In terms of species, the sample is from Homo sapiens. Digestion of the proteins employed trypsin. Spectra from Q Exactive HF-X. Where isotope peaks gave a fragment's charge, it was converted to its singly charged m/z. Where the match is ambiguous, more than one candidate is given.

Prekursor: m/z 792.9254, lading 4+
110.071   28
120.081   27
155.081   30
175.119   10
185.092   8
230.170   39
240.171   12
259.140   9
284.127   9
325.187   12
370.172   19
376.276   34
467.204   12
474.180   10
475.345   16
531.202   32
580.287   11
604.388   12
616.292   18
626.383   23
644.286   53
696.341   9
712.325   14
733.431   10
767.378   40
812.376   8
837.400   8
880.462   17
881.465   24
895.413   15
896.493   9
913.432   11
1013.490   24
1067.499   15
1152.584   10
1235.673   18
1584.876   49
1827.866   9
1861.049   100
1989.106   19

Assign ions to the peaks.
376.276 = y1 +K(tmt), 475.345 = y2 +V, 604.388 = y3 +E, 733.431 = y4 +E, 896.493 = y5 +Y, 1235.673 = y8 +PEL, 1861.049 = y12, 1989.106 = y14 +GA, 474.180 = b3 +(ac)-M(ox)FH, 531.202 = b4 +G, 644.286 = b5 +I, 812.376 = b7 +PA, 913.432 = b8 +T, 1067.499 = b10 +PG, 467.204 = b4-CH4SO, 580.287 = b5-CH4SO, 895.413 = b8-H2O, 616.292 = a5, 155.081 = internal PG, 325.187 = internal PGIG, 626.383 = internal PGNK(tmt), 110.071 = imm H, 120.081 = imm F, 230.170 = whole tag

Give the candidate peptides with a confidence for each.
(ac)-M(ox)FHGIPATPGIGAPGNK(tmt)PELYEEVK(tmt)
Conf.: 98%

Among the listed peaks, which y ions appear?
y1, y2, y3, y4, y5, y8, y12 and y14.

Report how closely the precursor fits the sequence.
The calculated m/z equals 792.9256; accordingly, the error equals -0.2 ppm.